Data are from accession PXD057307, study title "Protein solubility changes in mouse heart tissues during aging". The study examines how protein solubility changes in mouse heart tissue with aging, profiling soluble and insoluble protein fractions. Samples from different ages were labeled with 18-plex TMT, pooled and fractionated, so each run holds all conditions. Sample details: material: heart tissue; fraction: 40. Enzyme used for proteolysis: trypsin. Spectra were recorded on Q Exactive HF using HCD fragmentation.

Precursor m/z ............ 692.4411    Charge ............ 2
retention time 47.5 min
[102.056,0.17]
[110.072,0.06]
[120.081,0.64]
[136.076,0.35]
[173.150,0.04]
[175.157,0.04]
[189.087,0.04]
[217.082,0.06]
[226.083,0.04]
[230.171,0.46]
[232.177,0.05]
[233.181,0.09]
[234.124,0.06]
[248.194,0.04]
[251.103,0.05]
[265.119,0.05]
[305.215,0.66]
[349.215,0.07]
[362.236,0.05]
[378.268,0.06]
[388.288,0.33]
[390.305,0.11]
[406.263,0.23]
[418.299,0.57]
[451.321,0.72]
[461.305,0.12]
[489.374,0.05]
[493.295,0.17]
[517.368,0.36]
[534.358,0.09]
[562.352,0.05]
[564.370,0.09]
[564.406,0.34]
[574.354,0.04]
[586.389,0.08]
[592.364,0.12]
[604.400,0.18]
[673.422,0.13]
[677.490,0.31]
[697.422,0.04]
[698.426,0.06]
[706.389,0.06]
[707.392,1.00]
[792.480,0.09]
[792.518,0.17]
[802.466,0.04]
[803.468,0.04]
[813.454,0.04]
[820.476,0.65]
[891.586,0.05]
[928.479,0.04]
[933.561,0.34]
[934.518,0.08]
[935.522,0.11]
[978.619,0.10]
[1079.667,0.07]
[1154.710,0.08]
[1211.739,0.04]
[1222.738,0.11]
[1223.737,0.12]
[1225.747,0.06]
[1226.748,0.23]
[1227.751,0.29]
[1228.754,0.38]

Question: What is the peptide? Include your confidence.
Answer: [TMTpro]-TSVDIIK[TMTpro], high; else [TMTpro]-TSVDILK[TMTpro], very low

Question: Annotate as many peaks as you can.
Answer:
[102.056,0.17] n/a
[110.072,0.06] n/a
[120.081,0.64] n/a
[136.076,0.35] n/a
[173.150,0.04] n/a
[175.157,0.04] n/a
[189.087,0.04] n/a
[217.082,0.06] n/a
[226.083,0.04] n/a
[230.171,0.46] n/a
[232.177,0.05] n/a
[233.181,0.09] n/a
[234.124,0.06] n/a
[248.194,0.04] n/a
[251.103,0.05] n/a
[265.119,0.05] n/a
[305.215,0.66] whole tag
[349.215,0.07] n/a
[362.236,0.05] n/a
[378.268,0.06] a1
[388.288,0.33] n/a
[390.305,0.11] n/a
[406.263,0.23] b1
[418.299,0.57] n/a
[451.321,0.72] y1
[461.305,0.12] n/a
[489.374,0.05] n/a
[493.295,0.17] b2
[517.368,0.36] n/a
[534.358,0.09] n/a
[562.352,0.05] n/a
[564.370,0.09] a3
[564.406,0.34] y2
[574.354,0.04] b3-18
[586.389,0.08] n/a
[592.364,0.12] b3
[604.400,0.18] n/a
[673.422,0.13] n/a
[677.490,0.31] y3
[697.422,0.04] n/a
[698.426,0.06] n/a
[706.389,0.06] n/a
[707.392,1.00] b4
[792.480,0.09] a5
[792.518,0.17] y4
[802.466,0.04] b5-18
[803.468,0.04] b5-18 M+1
[813.454,0.04] n/a
[820.476,0.65] b5
[891.586,0.05] y5
[928.479,0.04] n/a
[933.561,0.34] b6
[934.518,0.08] n/a
[935.522,0.11] n/a
[978.619,0.10] y6
[1079.667,0.07] n/a
[1154.710,0.08] n/a
[1211.739,0.04] n/a
[1222.738,0.11] n/a
[1223.737,0.12] n/a
[1225.747,0.06] n/a
[1226.748,0.23] n/a
[1227.751,0.29] n/a
[1228.754,0.38] n/a

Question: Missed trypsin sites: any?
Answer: Zero.

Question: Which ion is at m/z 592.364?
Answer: The peak at m/z 592.364 is the ion b3, which here means the first 3 residues (TSV), charge 1+.